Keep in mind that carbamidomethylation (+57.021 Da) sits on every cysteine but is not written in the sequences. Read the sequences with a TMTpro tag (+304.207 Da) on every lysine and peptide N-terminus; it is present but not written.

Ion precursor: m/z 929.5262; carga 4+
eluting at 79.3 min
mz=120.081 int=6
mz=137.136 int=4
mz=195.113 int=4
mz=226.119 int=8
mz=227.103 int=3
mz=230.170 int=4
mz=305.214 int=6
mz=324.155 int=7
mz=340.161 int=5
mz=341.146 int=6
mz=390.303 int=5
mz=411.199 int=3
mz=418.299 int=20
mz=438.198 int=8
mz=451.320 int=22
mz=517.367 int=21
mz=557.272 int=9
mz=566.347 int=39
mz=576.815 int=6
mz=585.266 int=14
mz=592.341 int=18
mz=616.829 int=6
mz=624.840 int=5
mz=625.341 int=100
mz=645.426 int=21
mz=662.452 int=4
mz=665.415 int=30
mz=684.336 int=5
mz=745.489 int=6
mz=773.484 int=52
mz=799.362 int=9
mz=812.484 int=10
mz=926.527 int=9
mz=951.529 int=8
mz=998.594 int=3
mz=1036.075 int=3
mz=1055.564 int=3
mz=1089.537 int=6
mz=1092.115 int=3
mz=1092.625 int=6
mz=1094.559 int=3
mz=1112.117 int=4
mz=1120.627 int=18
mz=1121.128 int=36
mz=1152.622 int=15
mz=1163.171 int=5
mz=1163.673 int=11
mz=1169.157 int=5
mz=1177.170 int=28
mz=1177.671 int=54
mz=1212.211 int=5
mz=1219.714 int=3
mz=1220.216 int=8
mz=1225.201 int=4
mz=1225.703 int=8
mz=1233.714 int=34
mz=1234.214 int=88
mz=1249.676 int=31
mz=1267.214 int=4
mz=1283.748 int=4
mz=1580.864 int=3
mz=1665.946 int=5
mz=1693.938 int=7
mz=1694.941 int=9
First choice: LVQQPQNASTFINRPALGILPPENFVDK (confidence 99%)
Precursor error: +0.1 ppm | Explained intensity: 86% | Bonds covered: 17 of 27 | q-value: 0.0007 | Protein match: 4-aminobutyrate aminotransferase, mitochondrial (Abat, P61922) | Organism: Mus musculus | Residues whose order the peaks leave open: P5-Q6, N7-R14, P15-L17
Peaks accounted for:
mz=120.081 int=6 "imm F"
mz=137.136 int=4 "?"
mz=195.113 int=4 "internal-PP"
mz=226.119 int=8 "internal-QP"
mz=227.103 int=3 "internal-PE"
mz=230.170 int=4 "?"
mz=305.214 int=6 "tag ion"
mz=324.155 int=7 "internal-PPE"
mz=340.161 int=5 "internal-PQN"
mz=341.146 int=6 "internal-PEN"
mz=390.303 int=5 "a1"
mz=411.199 int=3 "internal-PQNA"
mz=418.299 int=20 "b1"
mz=438.198 int=8 "internal-PPEN"
mz=451.320 int=22 "y1"
mz=517.367 int=21 "b2"
mz=557.272 int=9 "?"
mz=566.347 int=39 "y2"
mz=576.815 int=6 "y7 2+"
mz=585.266 int=14 "internal-PPENF"
mz=592.341 int=18 "?"
mz=616.829 int=6 "y8-NH3 2+"
mz=624.840 int=5 "?"
mz=625.341 int=100 "y8 2+"
mz=645.426 int=21 "b3"
mz=662.452 int=4 "?"
mz=665.415 int=30 "y3"
mz=684.336 int=5 "internal-PPENFV"
mz=745.489 int=6 "a4"
mz=773.484 int=52 "b4"
mz=799.362 int=9 "?"
mz=812.484 int=10 "y4"
mz=926.527 int=9 "y5"
mz=951.529 int=8 "b14 2+"
mz=998.594 int=3 "b6"
mz=1036.075 int=3 "?"
mz=1055.564 int=3 "y6"
mz=1089.537 int=6 "?"
mz=1092.115 int=3 "b17 2+"
mz=1092.625 int=6 "b17 2+ M+1"
mz=1094.559 int=3 "?"
mz=1112.117 int=4 "b18-NH3 2+"
mz=1120.627 int=18 "b18 2+"
mz=1121.128 int=36 "b18 2+ M+1"
mz=1152.622 int=15 "y7"
mz=1163.171 int=5 "?"
mz=1163.673 int=11 "y18-H2O 2+"
mz=1169.157 int=5 "?"
mz=1177.170 int=28 "b19 2+"
mz=1177.671 int=54 "b19 2+ M+1"
mz=1212.211 int=5 "?"
mz=1219.714 int=3 "?"
mz=1220.216 int=8 "?"
mz=1225.201 int=4 "b20-NH3 2+"
mz=1225.703 int=8 "b20-NH3 2+ M+1"
mz=1233.714 int=34 "b20 2+"
mz=1234.214 int=88 "b20 2+ M+1"
mz=1249.676 int=31 "y8"
mz=1267.214 int=4 "?"
mz=1283.748 int=4 "?"
mz=1580.864 int=3 "?"
mz=1665.946 int=5 "?"
mz=1693.938 int=7 "?"
mz=1694.941 int=9 "?"

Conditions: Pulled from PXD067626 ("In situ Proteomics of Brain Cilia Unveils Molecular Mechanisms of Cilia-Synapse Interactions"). The sample material stems from Mus musculus. Conditions of this sample: extract: streptavidin-enriched biotinylated proteins; fraction: fraction 10. The protease here was trypsin. Fragmentation: HCD.